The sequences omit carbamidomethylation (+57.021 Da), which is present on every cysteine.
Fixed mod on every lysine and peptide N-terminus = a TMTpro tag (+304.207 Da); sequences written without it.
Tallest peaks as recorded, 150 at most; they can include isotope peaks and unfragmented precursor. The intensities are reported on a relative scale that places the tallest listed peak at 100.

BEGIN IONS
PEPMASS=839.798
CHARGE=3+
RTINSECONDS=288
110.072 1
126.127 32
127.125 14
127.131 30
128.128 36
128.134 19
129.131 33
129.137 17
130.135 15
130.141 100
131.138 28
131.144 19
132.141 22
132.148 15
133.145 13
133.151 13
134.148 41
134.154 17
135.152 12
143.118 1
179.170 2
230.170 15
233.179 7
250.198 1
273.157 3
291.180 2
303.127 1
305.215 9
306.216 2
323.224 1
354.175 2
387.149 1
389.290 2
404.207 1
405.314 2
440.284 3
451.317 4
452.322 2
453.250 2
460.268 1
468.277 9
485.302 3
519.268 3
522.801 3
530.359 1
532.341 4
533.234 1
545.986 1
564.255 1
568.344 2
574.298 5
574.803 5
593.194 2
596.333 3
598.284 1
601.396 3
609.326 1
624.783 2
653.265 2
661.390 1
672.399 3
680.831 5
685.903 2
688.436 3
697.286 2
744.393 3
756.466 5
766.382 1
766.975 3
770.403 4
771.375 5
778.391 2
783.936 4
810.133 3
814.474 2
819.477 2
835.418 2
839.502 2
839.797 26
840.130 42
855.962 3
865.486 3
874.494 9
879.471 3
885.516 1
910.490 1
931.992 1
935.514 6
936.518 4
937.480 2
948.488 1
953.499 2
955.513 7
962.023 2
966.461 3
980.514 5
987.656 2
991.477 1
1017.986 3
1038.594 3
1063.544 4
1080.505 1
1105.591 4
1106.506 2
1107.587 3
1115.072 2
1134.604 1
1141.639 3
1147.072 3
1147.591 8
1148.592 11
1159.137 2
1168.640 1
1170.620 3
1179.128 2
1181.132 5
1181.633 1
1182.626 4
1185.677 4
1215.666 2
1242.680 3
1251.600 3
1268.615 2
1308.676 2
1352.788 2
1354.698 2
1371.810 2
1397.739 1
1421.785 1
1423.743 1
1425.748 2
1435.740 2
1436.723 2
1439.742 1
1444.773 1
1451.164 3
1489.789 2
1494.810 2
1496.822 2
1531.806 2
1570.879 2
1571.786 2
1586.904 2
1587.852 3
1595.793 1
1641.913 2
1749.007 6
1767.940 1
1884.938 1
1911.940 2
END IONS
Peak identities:
* 451.32 = y1
* 935.51 = y5
* 1147.59 = y7
* 574.30 = y7++
* 874.49 = y10++
* 468.28 = b1
* 596.33 = b2
* 770.40 = b4
* 685.90 = b7++
* 865.49 = y10-H2O++
* 1352.79 = b7-H2O
* 440.28 = a1
* 568.34 = a2
* 839.80 = parent+++
* 305.22 = intact tag
* 126.13 = reporter ion
* 127.13 = reporter ion
* 127.13 = reporter ion
* 128.13 = reporter ion
* 128.13 = reporter ion
* 129.13 = reporter ion
* 129.14 = reporter ion
* 130.14 = reporter ion
* 130.14 = reporter ion
* 131.14 = reporter ion
* 131.14 = reporter ion
* 132.14 = reporter ion
* 132.15 = reporter ion
* 133.15 = reporter ion
* 133.15 = reporter ion
* 134.15 = reporter ion
* 134.15 = reporter ion
* 135.15 = reporter ion
* 306.22 = intact tag isotope
* 574.80 = y7++ isotope
* 840.13 = parent+++ isotope
* 936.52 = y5 isotope
* 1148.59 = y7 isotope
Ranked matches:
* YQSSPAKPDSSFYK (90%)
Monoisotopic mass: 2516.3733 Da; Explained intensity: 70%; Cleavages seen: 6 of 13; Source protein: Band 3 anion transport protein (SLC4A1, P02730); Location: 347-360; Neutral mass: 2516.372 Da

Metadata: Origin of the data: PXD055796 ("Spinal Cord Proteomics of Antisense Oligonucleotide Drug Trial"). The material is from Homo sapiens. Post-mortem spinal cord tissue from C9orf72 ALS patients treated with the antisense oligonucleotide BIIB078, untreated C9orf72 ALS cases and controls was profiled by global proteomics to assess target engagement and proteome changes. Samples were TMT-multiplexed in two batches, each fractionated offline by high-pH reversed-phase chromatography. Protein digestion was performed with trypsin. MS instrument: Orbitrap Astral | fragmentation: HCD.